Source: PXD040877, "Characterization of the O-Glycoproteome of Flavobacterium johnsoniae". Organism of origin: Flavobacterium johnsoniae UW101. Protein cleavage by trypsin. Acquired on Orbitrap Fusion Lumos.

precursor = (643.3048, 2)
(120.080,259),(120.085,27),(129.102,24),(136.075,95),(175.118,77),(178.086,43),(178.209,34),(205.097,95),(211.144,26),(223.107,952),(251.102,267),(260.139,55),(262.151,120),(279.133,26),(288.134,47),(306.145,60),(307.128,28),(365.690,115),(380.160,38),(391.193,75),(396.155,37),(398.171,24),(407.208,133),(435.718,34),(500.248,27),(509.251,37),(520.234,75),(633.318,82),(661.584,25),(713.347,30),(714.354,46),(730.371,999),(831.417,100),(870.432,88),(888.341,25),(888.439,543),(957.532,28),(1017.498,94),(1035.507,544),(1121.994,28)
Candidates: {"SYFGTPIEESR": "99%"}
Modified residues: none | Calculated monoisotopic mass: 1284.5986 Da | Share of listed intensity explained: 92% | Protein match: UDP-3-O-(3-hydroxymyristoyl) glucosamine N-acyltransferase (Fjoh_2900, A5FFV6) | Position in protein: 279-289 | Neutral mass: 1284.595 Da | Stretches of unproven order: S1-Y2
Fragment matches:
| m/z | ion |
|---|---|
| 120.080 | Imm-F |
| 136.075 | Imm-Y |
| 175.118 | y1+ |
| 205.097 | FG internal |
| 211.144 | PI internal |
| 223.107 | a2+ |
| 251.102 | b2+ |
| 262.151 | y2+ |
| 288.134 | FGT-H2O internal |
| 306.145 | FGT internal |
| 365.690 | y6++ |
| 380.160 | b3-H2O+ |
| 391.193 | y3+ |
| 398.171 | b3+ |
| 407.208 | y7-H2O++ |
| 435.718 | y8-H2O++ |
| 509.251 | y9-H2O++ |
| 520.234 | y4+ |
| 633.318 | y5+ |
| 713.347 | y6-NH3+ |
| 730.371 | y6+ |
| 831.417 | y7+ |
| 870.432 | y8-H2O+ |
| 888.439 | y8+ |
| 1017.498 | y9-H2O+ |
| 1035.507 | y9+ |